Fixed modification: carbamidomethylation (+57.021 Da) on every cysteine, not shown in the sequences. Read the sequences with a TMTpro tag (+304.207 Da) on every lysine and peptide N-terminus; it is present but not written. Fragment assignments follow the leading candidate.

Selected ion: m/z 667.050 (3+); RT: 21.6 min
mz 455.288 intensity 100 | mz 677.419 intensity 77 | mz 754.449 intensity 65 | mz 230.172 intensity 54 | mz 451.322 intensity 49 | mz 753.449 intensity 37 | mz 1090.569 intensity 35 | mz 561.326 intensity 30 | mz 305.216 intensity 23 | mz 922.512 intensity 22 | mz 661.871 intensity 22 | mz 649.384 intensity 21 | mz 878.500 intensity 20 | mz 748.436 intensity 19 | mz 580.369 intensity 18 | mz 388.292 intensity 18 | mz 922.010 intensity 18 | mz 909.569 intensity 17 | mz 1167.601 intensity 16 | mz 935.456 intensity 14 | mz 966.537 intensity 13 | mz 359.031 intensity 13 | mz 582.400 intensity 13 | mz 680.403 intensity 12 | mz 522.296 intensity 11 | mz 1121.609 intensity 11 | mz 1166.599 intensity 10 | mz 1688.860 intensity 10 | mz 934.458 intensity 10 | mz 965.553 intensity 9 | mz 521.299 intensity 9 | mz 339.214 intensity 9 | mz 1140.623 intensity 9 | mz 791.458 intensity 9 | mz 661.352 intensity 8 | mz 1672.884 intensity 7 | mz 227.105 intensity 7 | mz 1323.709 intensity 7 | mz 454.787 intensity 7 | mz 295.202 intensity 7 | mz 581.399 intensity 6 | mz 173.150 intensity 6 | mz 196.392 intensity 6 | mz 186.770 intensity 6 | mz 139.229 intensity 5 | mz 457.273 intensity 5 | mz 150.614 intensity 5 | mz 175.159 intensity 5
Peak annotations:
| m/z | ion |
|---|---|
| 451.322 | y1 |
| 580.369 | y2 |
| 677.419 | y3 |
| 339.214 | y3^2 |
| 791.458 | y4 |
| 878.500 | y5 |
| 1090.569 | y7 |
| 909.569 | b3 |
| 455.288 | b3^2 |
| 561.326 | b5^2 |
| 661.871 | b7^2 |
| 227.105 | internal PE |
| 305.216 | intact tag |
Likeliest peptide: KGDPDSNPEK (99%)
Modifications: only the fixed ones
Calculated monoisotopic mass: 1998.1204 Da
Bond coverage: 6 of 9
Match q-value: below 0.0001

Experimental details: Sample origin: Mus musculus. Recorded for this sample: material: medial prefrontal cortex. Enzyme: trypsin. The instrument was Orbitrap Fusion Lumos.